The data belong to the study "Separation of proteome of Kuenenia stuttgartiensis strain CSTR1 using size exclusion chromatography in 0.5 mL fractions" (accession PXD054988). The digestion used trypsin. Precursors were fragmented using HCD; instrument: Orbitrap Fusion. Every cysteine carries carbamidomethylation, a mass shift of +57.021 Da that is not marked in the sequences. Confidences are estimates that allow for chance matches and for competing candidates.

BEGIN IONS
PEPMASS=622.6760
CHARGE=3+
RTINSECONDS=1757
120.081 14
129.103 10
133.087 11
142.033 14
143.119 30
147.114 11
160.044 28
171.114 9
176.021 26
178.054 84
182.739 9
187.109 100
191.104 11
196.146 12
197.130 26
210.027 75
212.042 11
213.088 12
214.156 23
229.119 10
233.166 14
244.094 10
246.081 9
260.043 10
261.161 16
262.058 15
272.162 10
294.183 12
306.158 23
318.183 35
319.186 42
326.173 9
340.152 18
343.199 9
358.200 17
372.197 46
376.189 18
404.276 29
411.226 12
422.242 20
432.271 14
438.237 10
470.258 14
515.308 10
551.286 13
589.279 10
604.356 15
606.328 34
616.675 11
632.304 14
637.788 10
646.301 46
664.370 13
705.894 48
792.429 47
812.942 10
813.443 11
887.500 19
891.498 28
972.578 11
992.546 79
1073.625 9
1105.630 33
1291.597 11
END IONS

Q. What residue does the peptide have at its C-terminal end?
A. It is lysine (K).

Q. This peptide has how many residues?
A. Residue count: 18.

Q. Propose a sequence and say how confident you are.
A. QIDVPAHITVGALEGAFK
How sure: 99%
Alternatives: n/a

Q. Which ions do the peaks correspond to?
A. immonium F 120.081, y1-H2O 129.103, y1 147.114, a2 214.156, y2 294.183, int. PAH 306.158, b3-NH3 340.152, b7-H2O^2 372.197, y4 422.242, b4-H2O 438.237, y5 551.286, b6-H2O 606.328, p-H2O^3 616.675, y6 664.370, y14^2 705.894, y8 792.429, y16^2 812.942, y16^2+i 813.443, y9 891.498, y10 992.546, y11 1105.630

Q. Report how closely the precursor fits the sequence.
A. The computed m/z is 622.6755; the error is therefore +0.8 ppm.

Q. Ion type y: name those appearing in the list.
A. y1, y2, y4, y5, y6, y8, y9, y10, y11, y14 and y16.